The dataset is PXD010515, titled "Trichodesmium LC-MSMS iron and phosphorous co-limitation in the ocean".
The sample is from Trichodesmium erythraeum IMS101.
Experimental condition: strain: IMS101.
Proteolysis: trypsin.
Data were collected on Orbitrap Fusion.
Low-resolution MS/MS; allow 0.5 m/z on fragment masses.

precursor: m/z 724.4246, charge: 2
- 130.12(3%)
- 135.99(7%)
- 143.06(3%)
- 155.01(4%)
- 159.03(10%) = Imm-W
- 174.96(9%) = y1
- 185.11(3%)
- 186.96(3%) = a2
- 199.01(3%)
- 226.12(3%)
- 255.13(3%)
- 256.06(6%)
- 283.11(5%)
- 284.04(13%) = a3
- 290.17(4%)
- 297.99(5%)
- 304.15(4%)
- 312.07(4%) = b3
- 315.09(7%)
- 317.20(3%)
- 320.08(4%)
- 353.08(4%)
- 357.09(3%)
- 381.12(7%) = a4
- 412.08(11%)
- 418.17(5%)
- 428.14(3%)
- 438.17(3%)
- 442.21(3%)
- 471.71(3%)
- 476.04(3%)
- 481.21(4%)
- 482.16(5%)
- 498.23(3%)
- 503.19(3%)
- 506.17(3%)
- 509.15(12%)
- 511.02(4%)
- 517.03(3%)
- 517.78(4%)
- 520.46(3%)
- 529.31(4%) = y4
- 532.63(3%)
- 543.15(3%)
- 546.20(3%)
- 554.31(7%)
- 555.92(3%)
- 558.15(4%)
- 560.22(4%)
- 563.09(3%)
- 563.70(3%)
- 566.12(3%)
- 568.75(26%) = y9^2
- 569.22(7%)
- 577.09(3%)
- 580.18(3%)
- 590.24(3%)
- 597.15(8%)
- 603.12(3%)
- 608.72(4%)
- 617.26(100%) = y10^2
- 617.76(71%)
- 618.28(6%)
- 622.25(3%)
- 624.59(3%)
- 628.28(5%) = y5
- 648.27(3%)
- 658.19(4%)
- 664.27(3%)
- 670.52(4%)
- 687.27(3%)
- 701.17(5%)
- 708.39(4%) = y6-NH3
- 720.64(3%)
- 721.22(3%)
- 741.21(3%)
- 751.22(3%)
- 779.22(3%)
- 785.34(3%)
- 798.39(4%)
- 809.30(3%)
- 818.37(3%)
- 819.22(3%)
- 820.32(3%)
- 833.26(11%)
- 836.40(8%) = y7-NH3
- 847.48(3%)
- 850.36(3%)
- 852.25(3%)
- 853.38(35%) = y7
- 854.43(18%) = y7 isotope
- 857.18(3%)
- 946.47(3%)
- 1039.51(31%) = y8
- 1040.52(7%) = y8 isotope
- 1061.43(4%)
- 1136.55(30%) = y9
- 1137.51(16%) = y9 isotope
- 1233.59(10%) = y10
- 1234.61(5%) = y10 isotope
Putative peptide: LTPPWQPVQIIR - 0.99
Theoretical neutral mass: 1446.8347 Da
Precursor mass error: -0.1 ppm
Cleavages seen: 7 of 11
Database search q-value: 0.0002
Organism: Trichodesmium erythraeum
Precursor neutral mass: 1446.835 Da
Residues whose order the peaks leave open: L1-T2, Q6-P7, Q9-I11